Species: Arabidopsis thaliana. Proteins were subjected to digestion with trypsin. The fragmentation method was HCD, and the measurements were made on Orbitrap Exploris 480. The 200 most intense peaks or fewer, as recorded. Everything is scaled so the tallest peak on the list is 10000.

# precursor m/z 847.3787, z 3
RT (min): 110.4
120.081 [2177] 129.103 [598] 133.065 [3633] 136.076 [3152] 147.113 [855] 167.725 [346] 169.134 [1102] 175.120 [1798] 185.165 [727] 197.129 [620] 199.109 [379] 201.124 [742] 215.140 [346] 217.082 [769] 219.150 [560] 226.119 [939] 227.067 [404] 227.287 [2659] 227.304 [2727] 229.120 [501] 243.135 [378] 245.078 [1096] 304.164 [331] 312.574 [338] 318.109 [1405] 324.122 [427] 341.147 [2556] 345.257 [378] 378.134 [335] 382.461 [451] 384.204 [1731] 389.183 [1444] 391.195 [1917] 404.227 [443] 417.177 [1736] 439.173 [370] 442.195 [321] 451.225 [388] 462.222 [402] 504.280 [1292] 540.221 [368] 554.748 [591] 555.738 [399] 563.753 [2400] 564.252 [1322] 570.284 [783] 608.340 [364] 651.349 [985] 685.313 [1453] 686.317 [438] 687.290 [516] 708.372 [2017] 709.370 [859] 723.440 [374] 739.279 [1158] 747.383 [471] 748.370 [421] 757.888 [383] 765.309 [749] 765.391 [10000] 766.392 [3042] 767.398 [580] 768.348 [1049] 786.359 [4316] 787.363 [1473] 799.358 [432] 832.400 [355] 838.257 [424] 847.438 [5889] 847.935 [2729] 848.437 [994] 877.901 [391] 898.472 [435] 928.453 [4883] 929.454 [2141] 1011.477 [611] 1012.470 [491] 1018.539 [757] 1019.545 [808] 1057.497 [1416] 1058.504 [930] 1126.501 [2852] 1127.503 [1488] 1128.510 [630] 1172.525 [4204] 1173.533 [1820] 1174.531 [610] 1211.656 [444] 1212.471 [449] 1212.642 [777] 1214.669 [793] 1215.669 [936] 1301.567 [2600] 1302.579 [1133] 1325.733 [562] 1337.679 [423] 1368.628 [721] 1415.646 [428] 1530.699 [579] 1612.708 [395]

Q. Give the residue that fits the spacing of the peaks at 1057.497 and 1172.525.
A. A gap of 115.028 fits aspartate (D), residue mass 115.027.

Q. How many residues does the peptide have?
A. Its length is 21 residues.

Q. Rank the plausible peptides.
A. VFHWDTPQDLEDEYGGFLSER
ID confidence: 90%

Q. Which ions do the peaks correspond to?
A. 175.120 y1 +R | 304.164 y2 +E | 391.195 y3 +S | 504.280 y4 +L | 651.349 y5 +F | 708.372 y6 +G | 765.391 y7 +G | 928.453 y8 +Y | 1057.497 y9 +E | 1172.525 y10 +D | 1301.567 y11 +E | 877.901 y15 2+ | 384.204 b3 +VFH | 570.284 b4 +W | 685.313 b5 +D | 786.359 b6 +T | 1011.477 b8 +PQ | 1126.501 b9 +D | 563.753 b9 2+ | 1368.628 b11 +LE | 1612.708 b13 +DE | 747.383 y7-H2O | 748.370 y7-NH3 | 768.348 b6-H2O | 554.748 b9-H2O 2+ | 219.150 a2 | 199.109 internal-TP | 201.124 internal-LS | 215.140 internal-LE-CO | 217.082 internal-DT | 226.119 internal-PQ | 227.067 internal-ED-H2O | 229.120 internal-DL | 243.135 internal-LE | 245.078 internal-ED | 341.147 internal-PQD | 439.173 internal-HWD | 442.195 internal-DTPQ | 540.221 internal-HWDT | 120.081 imm(F) | 136.076 imm(Y) | 564.252 b9 2+ M+1 | 686.317 b5 M+1 | 709.370 y6 M+1 | 766.392 y7 M+1 | 767.398 y7 M+2 | 787.363 b6 M+1 | 929.454 y8 M+1 | 1058.504 y9 M+1 | 1127.503 b9 M+1 | 1128.510 b9 M+2 | 1173.533 y10 M+1 | 1174.531 y10 M+2 | 1302.579 y11 M+1